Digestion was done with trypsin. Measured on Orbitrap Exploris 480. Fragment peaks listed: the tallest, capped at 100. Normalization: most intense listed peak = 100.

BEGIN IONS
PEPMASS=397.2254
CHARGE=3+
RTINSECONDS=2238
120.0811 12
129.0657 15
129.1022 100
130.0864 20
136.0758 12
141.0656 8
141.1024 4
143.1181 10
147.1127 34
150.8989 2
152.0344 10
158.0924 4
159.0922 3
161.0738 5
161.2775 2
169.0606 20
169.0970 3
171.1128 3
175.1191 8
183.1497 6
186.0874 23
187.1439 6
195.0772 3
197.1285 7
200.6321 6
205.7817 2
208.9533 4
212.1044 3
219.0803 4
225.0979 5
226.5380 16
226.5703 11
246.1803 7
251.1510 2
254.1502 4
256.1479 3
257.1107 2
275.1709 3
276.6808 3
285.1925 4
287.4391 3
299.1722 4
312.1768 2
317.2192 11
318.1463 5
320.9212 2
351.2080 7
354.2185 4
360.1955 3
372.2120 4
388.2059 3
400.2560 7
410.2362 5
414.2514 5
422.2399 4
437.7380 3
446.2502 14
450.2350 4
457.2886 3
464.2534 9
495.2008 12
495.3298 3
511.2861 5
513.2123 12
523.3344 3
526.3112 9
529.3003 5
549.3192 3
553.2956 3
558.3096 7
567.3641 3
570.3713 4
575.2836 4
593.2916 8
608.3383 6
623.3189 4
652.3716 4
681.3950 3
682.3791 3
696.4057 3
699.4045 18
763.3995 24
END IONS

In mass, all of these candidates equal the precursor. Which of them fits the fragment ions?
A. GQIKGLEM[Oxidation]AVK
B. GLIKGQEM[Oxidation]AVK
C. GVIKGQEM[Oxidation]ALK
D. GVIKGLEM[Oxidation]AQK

Option A.

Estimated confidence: near certain, 99%
Ion assignments:
ion	m/z
y1	147.1127
y2	246.1803
y3	317.2192
y4	464.2534
y5	593.2916
y7	763.3995
y8 2+	446.2502
b2	186.0874
b3	299.1722
y1-H2O	129.1022
y1-NH3	130.0864
y4-CH4SO	400.2560
y5-CH4SO	529.3003
y5-H2O	575.2836
y7-CH4SO	699.4045
y8-CH4SO 2+	414.2514
y8-NH3 2+	437.7380
y10-NH3 2+	558.3096
b2-NH3	169.0606
b4-NH3	410.2362
a2	158.0924
internal M[Oxidation]AV	318.1463